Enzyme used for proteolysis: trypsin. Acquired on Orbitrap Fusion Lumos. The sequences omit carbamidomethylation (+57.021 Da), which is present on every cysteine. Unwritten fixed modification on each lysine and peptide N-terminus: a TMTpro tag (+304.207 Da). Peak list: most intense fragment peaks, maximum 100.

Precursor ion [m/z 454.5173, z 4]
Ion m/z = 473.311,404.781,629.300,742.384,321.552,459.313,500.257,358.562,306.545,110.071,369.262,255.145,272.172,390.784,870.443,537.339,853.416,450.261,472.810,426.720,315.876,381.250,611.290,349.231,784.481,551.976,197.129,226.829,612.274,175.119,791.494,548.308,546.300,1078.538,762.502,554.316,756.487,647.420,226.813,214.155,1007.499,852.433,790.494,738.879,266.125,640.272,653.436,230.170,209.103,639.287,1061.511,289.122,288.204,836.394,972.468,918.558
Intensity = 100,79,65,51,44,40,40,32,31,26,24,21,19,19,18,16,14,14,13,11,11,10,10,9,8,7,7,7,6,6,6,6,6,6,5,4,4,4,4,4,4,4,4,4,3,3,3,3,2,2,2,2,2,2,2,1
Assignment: KAHQIENNPR, probability 99%
PTMs: only the fixed ones
Elemental formula: C66[13C]14H133N21[15N]4O22
Explained intensity: 69%
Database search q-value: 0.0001
Labelled peaks: 473.311 -> b3 2+; 404.781 -> b2 2+; 629.300 -> y5; 742.384 -> y6; 500.257 -> y4; 358.562 -> b4 3+; 110.071 -> imm. H; 369.262 -> b1 2+; 255.145 -> y2-NH3; 272.172 -> y2; 870.443 -> y7; 537.339 -> b4 2+; 853.416 -> y7-NH3; 450.261 -> p-NH3 4+; 426.720 -> y7-H2O 2+; 315.876 -> b3 3+; 611.290 -> y5-H2O; 612.274 -> y5-NH3; 175.119 -> y1; 1078.538 -> y9; 1007.499 -> y8; 852.433 -> y7-H2O; 266.125 -> HQ internal; 209.103 -> AH internal; 1061.511 -> y9-NH3